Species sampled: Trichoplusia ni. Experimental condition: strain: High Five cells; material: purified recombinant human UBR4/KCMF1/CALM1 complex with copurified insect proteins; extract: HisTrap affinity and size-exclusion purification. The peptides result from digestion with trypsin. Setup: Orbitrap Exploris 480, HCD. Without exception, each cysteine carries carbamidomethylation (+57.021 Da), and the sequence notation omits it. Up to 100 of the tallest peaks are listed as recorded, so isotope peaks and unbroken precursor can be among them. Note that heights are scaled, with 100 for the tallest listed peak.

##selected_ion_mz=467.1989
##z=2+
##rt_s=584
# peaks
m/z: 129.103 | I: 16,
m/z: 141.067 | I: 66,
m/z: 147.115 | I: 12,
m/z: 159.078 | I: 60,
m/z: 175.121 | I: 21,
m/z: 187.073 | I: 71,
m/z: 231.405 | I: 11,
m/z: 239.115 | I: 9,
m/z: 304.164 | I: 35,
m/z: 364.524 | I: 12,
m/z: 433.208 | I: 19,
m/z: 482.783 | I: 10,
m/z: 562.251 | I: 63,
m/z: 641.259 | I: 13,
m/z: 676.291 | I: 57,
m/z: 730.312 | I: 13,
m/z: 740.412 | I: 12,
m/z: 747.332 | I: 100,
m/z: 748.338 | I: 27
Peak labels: 175.121: y_1 +R, 304.164: y_2 +E, 433.208: y_3 +E, 562.251: y_4 +E, 676.291: y_5 +N, 747.332: y_6 +A, 187.073: b_2 +GE, 730.312: y_6-NH3, 159.078: a_2, 748.338: y_6 iso1
Best candidate: GEANEEER
Probability correct: 0.99
Formula: C35H56N12O18 | Monoisotopic mass: 932.3836 Da | Precursor error: -0.3 ppm | Explained intensity: 74% | Protein match: 60S ribosomal protein L13 (LOC113497028, A0A7E5VV98) | Protein positions: 135-142 | Organism: Trichoplusia ni | Order not shown by the fragments: G1-E2